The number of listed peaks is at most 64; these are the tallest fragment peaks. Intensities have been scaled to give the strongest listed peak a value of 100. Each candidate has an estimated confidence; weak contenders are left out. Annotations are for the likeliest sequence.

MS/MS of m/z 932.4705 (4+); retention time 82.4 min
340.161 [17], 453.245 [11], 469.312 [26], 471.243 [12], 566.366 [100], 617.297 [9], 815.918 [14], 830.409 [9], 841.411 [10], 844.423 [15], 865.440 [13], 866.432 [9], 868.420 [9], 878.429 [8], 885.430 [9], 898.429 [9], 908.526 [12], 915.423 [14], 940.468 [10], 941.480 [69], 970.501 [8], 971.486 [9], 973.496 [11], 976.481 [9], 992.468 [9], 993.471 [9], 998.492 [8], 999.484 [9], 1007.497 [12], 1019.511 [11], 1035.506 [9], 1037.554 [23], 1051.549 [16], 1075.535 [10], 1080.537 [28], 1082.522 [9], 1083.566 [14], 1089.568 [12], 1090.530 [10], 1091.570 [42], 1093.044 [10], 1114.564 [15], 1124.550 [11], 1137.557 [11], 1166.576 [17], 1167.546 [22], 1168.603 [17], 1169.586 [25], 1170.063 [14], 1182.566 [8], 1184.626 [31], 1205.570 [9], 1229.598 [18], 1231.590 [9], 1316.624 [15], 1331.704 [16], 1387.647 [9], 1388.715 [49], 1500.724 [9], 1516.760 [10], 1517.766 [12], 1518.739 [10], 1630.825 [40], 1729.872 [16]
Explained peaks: y4 (469.312), y5 (566.366), y8 (908.526), y9 (1037.554), y10 (1184.626), y11 (1331.704), y12 (1388.715), y13 (1516.760), y14 (1630.825), y14++ (815.918), y15 (1729.872), y15++ (865.440), y20++ (1091.570), y31+++ (1137.557), y32+++ (1166.576), b20++ (999.484), b23++ (1170.063), y17-NH3++ (970.501), int PAGN (340.161), int PAGNI (453.245), y13 isotope (1517.766)
Putative peptide: ASASDGSSFVVARYFPAGNIVNQGFFEENVPPPKK (0.90)
PTMs: none; Monoisotopic mass: 3725.8478 Da; Share of listed intensity explained: 46%; Backbone bonds with an ion: 13 of 34; Protein match: Golgi-associated plant pathogenesis-related protein 1 (Glipr2, Q9CYL5); Position in protein: 120-154; Taxon: Mus musculus; Order not shown by the fragments: A1-A3, D5-F15, P16-I20, E28-V30, P32-K35

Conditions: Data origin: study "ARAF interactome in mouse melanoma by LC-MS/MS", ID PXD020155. Derived from Mus musculus. Sample conditions: strain: NRAS-mutated mouse melanoma cells; material: cultured melanoma cells; medium: HAM F-12 with 10% fetal bovine serum; extract: anti-ARAF immunoprecipitation, on-bead tryptic digest. Peptides were produced with trypsin as the protease. Fragmentation: HCD; instrument: Q Exactive HF-X.